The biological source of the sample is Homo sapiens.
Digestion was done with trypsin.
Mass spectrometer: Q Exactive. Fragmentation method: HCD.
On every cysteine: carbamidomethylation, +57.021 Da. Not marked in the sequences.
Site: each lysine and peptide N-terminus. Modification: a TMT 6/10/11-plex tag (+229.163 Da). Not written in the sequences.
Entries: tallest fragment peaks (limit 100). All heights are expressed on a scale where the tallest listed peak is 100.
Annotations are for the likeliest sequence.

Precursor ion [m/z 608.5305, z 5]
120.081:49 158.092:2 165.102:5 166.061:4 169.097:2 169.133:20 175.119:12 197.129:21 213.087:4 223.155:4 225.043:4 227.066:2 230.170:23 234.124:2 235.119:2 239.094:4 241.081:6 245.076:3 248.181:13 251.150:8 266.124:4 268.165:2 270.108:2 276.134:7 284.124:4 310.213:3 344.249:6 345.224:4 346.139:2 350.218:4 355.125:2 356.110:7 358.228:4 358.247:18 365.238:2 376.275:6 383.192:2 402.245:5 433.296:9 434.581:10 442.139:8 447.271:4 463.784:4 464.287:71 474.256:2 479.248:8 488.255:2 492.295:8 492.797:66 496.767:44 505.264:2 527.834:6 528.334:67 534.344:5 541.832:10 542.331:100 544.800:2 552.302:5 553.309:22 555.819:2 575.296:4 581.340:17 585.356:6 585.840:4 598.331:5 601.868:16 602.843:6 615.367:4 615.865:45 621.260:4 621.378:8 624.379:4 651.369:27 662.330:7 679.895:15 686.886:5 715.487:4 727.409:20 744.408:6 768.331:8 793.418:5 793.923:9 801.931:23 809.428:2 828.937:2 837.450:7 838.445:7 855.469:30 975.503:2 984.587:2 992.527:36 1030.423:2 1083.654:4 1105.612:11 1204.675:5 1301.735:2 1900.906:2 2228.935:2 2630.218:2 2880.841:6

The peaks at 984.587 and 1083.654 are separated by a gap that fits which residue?
The two peaks differ by 99.067; this matches valine (V), residue mass 99.068.

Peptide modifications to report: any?
Yes, this peptide has oxidation on M18.

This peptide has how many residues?
23 residues.

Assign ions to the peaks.
175.119 [y1+]; 345.224 [y3+]; 402.245 [y4+]; 358.228 [b1+]; 715.487 [b2+]; 358.247 [b2++]; 464.287 [b4++]; 984.587 [b5+]; 492.797 [b5++]; 1083.654 [b6+]; 542.331 [b6++]; 615.865 [b7++]; 679.895 [b8++]; 801.931 [b10++]; 837.450 [b11++]; 158.092 [y1-NH3+]; 727.409 [y7-CH4SO+]; 855.469 [y8-CH4SO+]; 992.527 [y9-CH4SO+]; 1105.612 [y10-CH4SO+]; 1204.675 [y11-CH4SO+]; 1301.735 [y12-CH4SO+]; 793.418 [b10-NH3++]; 828.937 [b11-NH3++]; 268.165 [internal APV]; 270.108 [internal PDG]; 284.124 [internal DAP]; 310.213 [internal PVI]; 350.218 [internal VIH]; 383.192 [internal DAPV]; 447.271 [internal PVIH]; 120.081 [Imm-F]; 230.170 [whole tag]; 793.923 [b10-NH3++ isotope]

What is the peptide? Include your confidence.
QKPDGVFQEDAPVIHQEM(+15.99)IGGLR
Match confidence: 0.99

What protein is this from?
Complement C3 (C3, P01024), residues 1112 to 1134.

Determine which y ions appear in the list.
y1, y3 and y4.

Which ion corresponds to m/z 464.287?
That peak, m/z 464.287, is b4++: the first 4 residues (QKPD), charge 2+.